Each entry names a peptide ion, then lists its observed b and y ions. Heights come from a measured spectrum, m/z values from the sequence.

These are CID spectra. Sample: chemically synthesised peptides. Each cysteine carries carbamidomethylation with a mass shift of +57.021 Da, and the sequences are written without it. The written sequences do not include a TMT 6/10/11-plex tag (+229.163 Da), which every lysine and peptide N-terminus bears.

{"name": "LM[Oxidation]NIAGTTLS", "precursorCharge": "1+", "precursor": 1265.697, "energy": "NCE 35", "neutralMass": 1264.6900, "MZ": [490.290, 604.333, 717.417, 788.454, 845.475, 923.450, 946.523, 1047.571, 1160.655], "RelativeIntensity": [4, 10, 27, 33, 12, 2, 31, 45, 100], "ann": ["b2", "b3", "b4", "b5", "b6", "y9", "b7", "b8", "b9"]}

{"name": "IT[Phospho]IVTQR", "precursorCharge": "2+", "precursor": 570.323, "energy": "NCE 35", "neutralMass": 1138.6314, "MZ": [175.119, 303.178, 343.254, 399.199, 404.225, 503.294, 524.268, 616.378, 637.352, 736.421, 797.392, 965.527], "RelativeIntensity": [6, 6, 13, 2, 32, 23, 22, 100, 6, 27, 3, 4], "ann": ["y1", "y2", "b1", "y6++", "y3", "y4", "b2", "y5", "b3", "b4", "y6", "b6"]}

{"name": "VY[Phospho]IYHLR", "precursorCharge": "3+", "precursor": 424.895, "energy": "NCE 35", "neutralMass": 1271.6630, "MZ": [175.119, 213.135, 288.203, 294.666, 329.239, 351.208, 472.723, 493.241, 549.783, 572.268, 588.325, 685.352, 701.409, 848.416, 944.439], "RelativeIntensity": [52, 73, 94, 27, 30, 4, 5, 56, 12, 72, 64, 100, 6, 53, 6], "ann": ["y1", "y3++", "y2", "y4++", "b1", "y5++", "y6++", "b5++", "b6++", "b2", "y4", "b3", "y5", "b4", "y6"]}

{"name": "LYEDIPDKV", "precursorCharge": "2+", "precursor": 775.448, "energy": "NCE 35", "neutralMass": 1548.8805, "MZ": [343.254, 344.216, 400.758, 458.271, 475.344, 506.318, 522.792, 590.371, 604.324, 635.360, 687.424, 716.908, 750.387, 800.508, 863.471, 915.535, 960.524, 1044.578, 1075.551, 1207.641], "RelativeIntensity": [17, 4, 1, 11, 86, 9, 1, 4, 2, 16, 55, 56, 100, 62, 37, 12, 1, 6, 62, 19], "ann": ["b1", "y4++", "y5++", "y6++", "y2", "b2", "y7++", "y3", "y8++", "b3", "y4", "b8++", "b4", "y5", "b5", "y6", "b6", "y7", "b7", "y8"]}

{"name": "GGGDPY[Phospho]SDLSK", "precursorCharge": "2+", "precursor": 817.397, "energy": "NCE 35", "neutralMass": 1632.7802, "MZ": [287.192, 344.213, 376.276, 401.235, 463.308, 516.262, 576.392, 691.419, 778.451, 1021.480, 1058.403, 1118.533, 1171.487, 1233.560, 1290.582, 1347.603], "RelativeIntensity": [1, 2, 4, 3, 4, 100, 24, 2, 4, 4, 18, 78, 3, 1, 1, 1], "ann": ["b1", "b2", "y1", "b3", "y2", "b4", "y3", "y4", "y5", "y6", "b8", "y7", "b9", "y8", "y9", "y10"]}

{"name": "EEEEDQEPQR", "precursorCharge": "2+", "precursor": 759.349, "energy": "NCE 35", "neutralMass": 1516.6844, "MZ": [303.178, 359.213, 400.230, 488.255, 529.273, 617.298, 657.331, 746.341, 772.358, 861.368, 901.401, 989.426, 1030.444, 1118.469, 1159.486, 1343.580], "RelativeIntensity": [1, 7, 31, 10, 3, 11, 83, 8, 8, 100, 8, 9, 9, 47, 6, 5], "ann": ["y2", "b1", "y3", "b2", "y4", "b3", "y5", "b4", "y6", "b5", "y7", "b6", "y8", "b7", "y9", "b9"]}

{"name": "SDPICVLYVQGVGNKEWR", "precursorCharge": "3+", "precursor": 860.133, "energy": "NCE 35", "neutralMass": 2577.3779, "MZ": [317.202, 361.198, 432.229, 490.241, 509.785, 529.282, 559.319, 587.830, 642.366, 651.859, 701.394, 782.925, 802.397, 839.467, 847.499, 889.002, 901.465, 961.542, 969.017, 1014.549, 1018.563, 1025.559, 1045.079, 1074.085, 1109.601, 1117.632, 1131.599, 1174.653, 1177.612, 1202.640, 1276.681, 1302.712, 1401.780, 1404.740, 1560.829, 1564.843, 1677.927], "RelativeIntensity": [3, 11, 39, 2, 3, 5, 2, 3, 10, 5, 7, 7, 12, 68, 3, 3, 15, 3, 4, 15, 14, 3, 5, 100, 24, 5, 5, 16, 8, 12, 4, 8, 6, 2, 1, 7, 2], "ann": ["b1", "y2", "b2", "y3", "y6++", "b3", "y7++", "y8++", "b4", "y9++", "y10++", "y11++", "b5", "y12++", "y4", "y13++", "b6", "y5", "y14++", "b7", "y6", "y15++", "b15++", "y16++", "b16++", "y7", "y17++", "y8", "b8", "b17++", "b9", "y9", "y10", "b10", "b12", "y11", "y12"]}

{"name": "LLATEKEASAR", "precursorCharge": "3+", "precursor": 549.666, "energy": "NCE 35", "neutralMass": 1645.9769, "MZ": [175.119, 246.156, 333.188, 343.254, 404.225, 445.766, 456.338, 510.288, 527.375, 533.268, 557.865, 560.812, 596.330, 622.387, 628.423, 652.872, 657.905, 701.421, 736.940, 757.466, 890.526, 1019.568, 1120.616, 1191.653], "RelativeIntensity": [17, 4, 4, 33, 68, 61, 24, 9, 24, 7, 28, 18, 43, 100, 9, 54, 39, 45, 79, 21, 1, 1, 2, 1], "ann": ["y1", "y2", "y3", "b1", "y4", "y6++", "b2", "y7++", "b3", "y5", "b6++", "y8++", "y9++", "b7++", "b4", "y10++", "b8++", "b9++", "b10++", "b5", "y6", "y7", "y8", "y9"]}

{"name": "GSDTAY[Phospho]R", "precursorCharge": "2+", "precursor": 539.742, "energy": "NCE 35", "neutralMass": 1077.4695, "MZ": [175.119, 287.192, 353.134, 374.224, 418.149, 489.251, 590.298, 661.335, 705.260, 792.292, 904.365], "RelativeIntensity": [14, 5, 1, 7, 10, 100, 86, 27, 3, 3, 24], "ann": ["y1", "b1", "y5++", "b2", "y2", "b3", "b4", "b5", "y5", "y6", "b6"]}

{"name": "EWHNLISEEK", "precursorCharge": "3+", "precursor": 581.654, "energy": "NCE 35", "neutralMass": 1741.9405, "MZ": [341.679, 359.213, 376.276, 398.701, 455.243, 505.318, 511.785, 545.292, 555.301, 619.822, 634.361, 682.351, 684.343, 692.875, 721.393, 796.394, 834.477, 909.478, 947.561], "RelativeIntensity": [7, 2, 10, 62, 100, 15, 29, 1, 8, 5, 12, 6, 12, 1, 64, 1, 20, 2, 2], "ann": ["b3++", "b1", "y1", "b4++", "b5++", "y2", "b6++", "b2", "b7++", "b8++", "y3", "b3", "b9++", "y9++", "y4", "b4", "y5", "b5", "y6"]}

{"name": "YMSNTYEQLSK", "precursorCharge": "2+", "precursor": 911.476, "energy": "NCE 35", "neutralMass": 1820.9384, "MZ": [376.276, 393.234, 417.250, 463.308, 524.274, 576.392, 606.327, 611.306, 649.843, 704.450, 715.363, 725.349, 826.397, 833.493, 989.460, 996.556, 1097.604, 1118.503, 1211.647, 1246.561, 1298.679, 1359.645, 1429.719, 1446.677], "RelativeIntensity": [88, 61, 7, 73, 49, 54, 5, 32, 2, 93, 17, 49, 51, 100, 49, 66, 44, 83, 66, 78, 68, 46, 80, 46], "ann": ["y1", "b1", "y5++", "y2", "b2", "y3", "y8++", "b3", "y9++", "y4", "y10++", "b4", "b5", "y5", "b6", "y6", "y7", "b7", "y8", "b8", "y9", "b9", "y10", "b10"]}

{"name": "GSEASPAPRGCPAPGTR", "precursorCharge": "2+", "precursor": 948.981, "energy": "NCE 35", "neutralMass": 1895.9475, "MZ": [287.192, 374.224, 430.241, 501.278, 503.266, 534.772, 570.291, 574.303, 598.331, 618.817, 650.319, 661.335, 662.333, 697.852, 698.846, 734.364, 758.388, 762.373, 782.891, 805.889, 811.401, 815.383, 829.425, 861.925, 926.478, 1068.537, 1082.579, 1139.601, 1236.627, 1299.631, 1323.659, 1394.696, 1396.684, 1467.721, 1564.774, 1621.795, 1722.843], "RelativeIntensity": [2, 7, 19, 1, 36, 1, 3, 20, 19, 12, 4, 40, 13, 100, 1, 14, 12, 5, 2, 8, 7, 32, 26, 32, 16, 8, 21, 8, 11, 10, 3, 11, 1, 26, 1, 2, 17], "ann": ["b1", "b2", "y4", "y5", "b3", "y10++", "y11++", "b4", "y6", "y12++", "b11++", "b5", "y13++", "y14++", "b12++", "b13++", "b6", "y15++", "b14++", "y16++", "b15++", "y8", "b7", "b16++", "b8", "y10", "b9", "b10", "y12", "b11", "y13", "y14", "b12", "b13", "b14", "b15", "b16"]}

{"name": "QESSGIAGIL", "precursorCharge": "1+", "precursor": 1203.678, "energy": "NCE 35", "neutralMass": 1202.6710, "MZ": [358.229, 487.271, 574.303, 661.335, 718.357, 831.441, 902.478, 959.500, 1072.584], "RelativeIntensity": [3, 15, 10, 13, 41, 73, 71, 80, 100], "ann": ["b1", "b2", "b3", "b4", "b5", "b6", "b7", "b8", "b9"]}

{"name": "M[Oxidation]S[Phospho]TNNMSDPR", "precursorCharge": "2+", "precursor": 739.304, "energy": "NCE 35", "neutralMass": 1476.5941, "MZ": [272.172, 544.204, 605.271, 719.314, 833.357, 873.338, 934.405, 1004.378, 1091.410, 1206.437], "RelativeIntensity": [84, 1, 1, 2, 1, 2, 5, 3, 3, 100], "ann": ["y2", "b2", "y5", "y6", "y7", "b5", "y8", "b6", "b7", "b8"]}